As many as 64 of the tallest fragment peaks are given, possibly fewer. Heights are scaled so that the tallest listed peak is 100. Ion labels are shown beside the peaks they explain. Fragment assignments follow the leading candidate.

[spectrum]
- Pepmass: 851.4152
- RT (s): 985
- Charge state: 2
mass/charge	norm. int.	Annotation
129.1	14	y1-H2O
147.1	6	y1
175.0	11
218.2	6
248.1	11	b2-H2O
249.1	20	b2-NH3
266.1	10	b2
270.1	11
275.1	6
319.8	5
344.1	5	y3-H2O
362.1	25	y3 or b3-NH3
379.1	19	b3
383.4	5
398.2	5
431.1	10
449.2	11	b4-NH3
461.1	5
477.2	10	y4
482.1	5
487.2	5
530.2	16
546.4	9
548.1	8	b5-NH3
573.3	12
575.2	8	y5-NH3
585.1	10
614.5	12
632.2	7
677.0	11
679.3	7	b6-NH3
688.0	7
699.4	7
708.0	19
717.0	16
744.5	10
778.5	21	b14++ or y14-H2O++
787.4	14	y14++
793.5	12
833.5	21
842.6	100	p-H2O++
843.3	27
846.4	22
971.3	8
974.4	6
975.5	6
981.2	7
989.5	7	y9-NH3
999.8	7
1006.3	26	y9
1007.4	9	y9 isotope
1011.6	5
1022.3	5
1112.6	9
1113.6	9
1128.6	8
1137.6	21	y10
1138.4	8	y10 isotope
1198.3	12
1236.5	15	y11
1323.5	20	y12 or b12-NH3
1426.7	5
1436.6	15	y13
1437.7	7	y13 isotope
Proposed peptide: QHLSVMGQKTDDTNK
Probability correct: 0.99
Not ruled out: none found
Modified residues: none
Error: +0.4 ppm
Cleavages seen: 8 of 14
Neutral mass: 1700.816 Da

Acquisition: The digest was prepared with trypsin. Instrument used: Orbitrap Fusion. Fragmentation used: HCD. Fragment tolerance: 0.5 m/z.